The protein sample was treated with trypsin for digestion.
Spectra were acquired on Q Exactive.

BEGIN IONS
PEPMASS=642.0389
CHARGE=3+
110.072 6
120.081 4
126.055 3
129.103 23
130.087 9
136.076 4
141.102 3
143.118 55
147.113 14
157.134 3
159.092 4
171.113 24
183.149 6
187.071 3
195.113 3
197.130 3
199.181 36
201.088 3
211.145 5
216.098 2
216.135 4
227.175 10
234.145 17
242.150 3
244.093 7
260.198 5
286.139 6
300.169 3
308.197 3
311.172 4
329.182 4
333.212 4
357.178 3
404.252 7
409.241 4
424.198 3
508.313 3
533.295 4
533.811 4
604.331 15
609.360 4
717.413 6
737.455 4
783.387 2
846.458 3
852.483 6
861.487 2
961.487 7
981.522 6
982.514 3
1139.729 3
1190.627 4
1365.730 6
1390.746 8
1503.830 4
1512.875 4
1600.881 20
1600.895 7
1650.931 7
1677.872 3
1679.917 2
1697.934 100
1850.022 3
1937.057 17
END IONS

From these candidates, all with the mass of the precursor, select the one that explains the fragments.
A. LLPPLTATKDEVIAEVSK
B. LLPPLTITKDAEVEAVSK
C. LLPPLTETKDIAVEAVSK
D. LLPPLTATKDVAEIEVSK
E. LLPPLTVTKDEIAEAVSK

The peptide is LLPPLTVTKDEIAEAVSK (E). Ion matches (b and y): 9 for A, 10 for B, 10 for C, 8 for D and 15 for E.

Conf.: confident, 99%
Peak annotations: [(147.113, "y1"), (234.145, "y2"), (333.212, "y3"), (404.252, "y4"), (533.295, "y5"), (604.331, "y6"), (717.413, "y7"), (846.458, "y8"), (961.487, "y9"), (1190.627, "y11"), (1390.746, "y13"), (1503.830, "y14"), (1600.881, "y15"), (1697.934, "y16"), (227.175, "b2"), (129.103, "y1-H2O"), (130.087, "y1-NH3"), (216.135, "y2-H2O"), (1679.917, "y16-H2O"), (199.181, "a2"), (143.118, "AV-CO internal"), (171.113, "AV internal"), (183.149, "LP-CO internal"), (195.113, "PP internal"), (201.088, "AE internal"), (211.145, "LP internal"), (308.197, "LPP internal"), (508.313, "PPLTV internal"), (609.360, "PPLTVT internal")]